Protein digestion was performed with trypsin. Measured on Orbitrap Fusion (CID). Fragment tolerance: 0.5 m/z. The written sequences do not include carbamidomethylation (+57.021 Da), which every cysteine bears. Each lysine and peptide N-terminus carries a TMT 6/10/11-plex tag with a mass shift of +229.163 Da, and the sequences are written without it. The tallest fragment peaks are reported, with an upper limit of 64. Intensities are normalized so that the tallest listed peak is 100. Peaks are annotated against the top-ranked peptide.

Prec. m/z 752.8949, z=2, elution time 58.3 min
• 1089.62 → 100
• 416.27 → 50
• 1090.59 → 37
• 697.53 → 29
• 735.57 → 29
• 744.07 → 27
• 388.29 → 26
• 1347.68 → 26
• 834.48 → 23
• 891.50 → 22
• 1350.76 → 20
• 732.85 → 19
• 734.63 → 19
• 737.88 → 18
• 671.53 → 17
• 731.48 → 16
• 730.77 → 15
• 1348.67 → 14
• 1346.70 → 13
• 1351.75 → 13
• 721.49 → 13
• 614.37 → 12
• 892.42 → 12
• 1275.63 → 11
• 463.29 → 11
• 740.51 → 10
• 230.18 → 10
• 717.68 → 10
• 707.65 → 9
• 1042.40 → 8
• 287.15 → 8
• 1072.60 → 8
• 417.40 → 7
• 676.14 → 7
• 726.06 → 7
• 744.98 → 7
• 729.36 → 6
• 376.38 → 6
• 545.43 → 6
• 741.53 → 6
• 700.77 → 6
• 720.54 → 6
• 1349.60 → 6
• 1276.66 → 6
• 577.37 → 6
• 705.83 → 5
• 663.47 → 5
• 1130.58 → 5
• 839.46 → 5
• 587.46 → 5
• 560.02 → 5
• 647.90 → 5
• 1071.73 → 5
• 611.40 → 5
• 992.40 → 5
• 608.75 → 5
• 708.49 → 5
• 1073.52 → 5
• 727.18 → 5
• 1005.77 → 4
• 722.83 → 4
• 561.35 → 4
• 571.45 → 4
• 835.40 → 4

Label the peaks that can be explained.
287.15 is b1; 376.38 is y1; 388.29 is a2; 416.27 is b2; 417.40 is b2 iso1; 463.29 is y2; 545.43 is y8²⁺; 577.37 is y3; 614.37 is b4; 671.53 is b5; 744.07 is parent-H2O²⁺; 834.48 is y5; 835.40 is y5 iso1; 891.50 is y6; 892.42 is y6 iso1; 992.40 is y7; 1042.40 is b8; 1071.73 is y8-H2O; 1072.60 is y8-NH3; 1073.52 is y8-NH3 iso1; 1089.62 is y8; 1090.59 is y8 iso1

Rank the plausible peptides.
GEPTGPCNSK (0.99)

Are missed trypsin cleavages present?
Missed sites: 0.